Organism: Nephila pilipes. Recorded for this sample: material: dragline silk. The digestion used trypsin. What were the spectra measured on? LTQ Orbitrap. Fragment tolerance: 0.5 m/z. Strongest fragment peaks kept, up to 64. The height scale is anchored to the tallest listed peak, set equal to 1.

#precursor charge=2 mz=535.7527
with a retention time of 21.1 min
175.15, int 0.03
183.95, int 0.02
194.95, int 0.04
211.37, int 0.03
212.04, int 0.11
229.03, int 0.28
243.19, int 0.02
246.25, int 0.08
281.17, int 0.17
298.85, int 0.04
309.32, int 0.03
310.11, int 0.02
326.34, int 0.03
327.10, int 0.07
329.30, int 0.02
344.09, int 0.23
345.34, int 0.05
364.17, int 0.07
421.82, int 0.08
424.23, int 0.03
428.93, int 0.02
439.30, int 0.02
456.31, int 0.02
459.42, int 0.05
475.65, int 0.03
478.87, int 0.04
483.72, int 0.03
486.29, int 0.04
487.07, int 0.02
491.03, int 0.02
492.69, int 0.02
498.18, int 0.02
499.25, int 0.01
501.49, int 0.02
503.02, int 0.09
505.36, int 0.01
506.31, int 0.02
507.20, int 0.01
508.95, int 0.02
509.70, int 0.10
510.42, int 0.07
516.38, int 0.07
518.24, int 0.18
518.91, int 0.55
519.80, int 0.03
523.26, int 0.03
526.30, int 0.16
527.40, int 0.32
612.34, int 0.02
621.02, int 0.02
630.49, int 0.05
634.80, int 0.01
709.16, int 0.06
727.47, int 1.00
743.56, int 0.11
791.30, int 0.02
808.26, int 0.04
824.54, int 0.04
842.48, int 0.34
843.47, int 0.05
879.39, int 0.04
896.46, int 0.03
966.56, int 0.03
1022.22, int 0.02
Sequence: NNDPNGNVAR
Probability correct: 0.99
Elemental formula: C41H67N17O17; Error: +0.7 ppm; Intensity explained: 50%
Fragment matches: 175.15 is y1 | 246.25 is y2 | 345.34 is y3 | 459.42 is y4 | 516.38 is y5 | 630.49 is y6 | 727.47 is y7 | 842.48 is y8 | 421.82 is y8++ | 478.87 is y9++ | 229.03 is b2 | 344.09 is b3 | 612.34 is b6 | 896.46 is b9 | 824.54 is y8-H2O | 212.04 is b2-NH3 | 327.10 is b3-NH3 | 424.23 is b4-NH3 | 879.39 is b9-NH3 | 843.47 is y8 isotope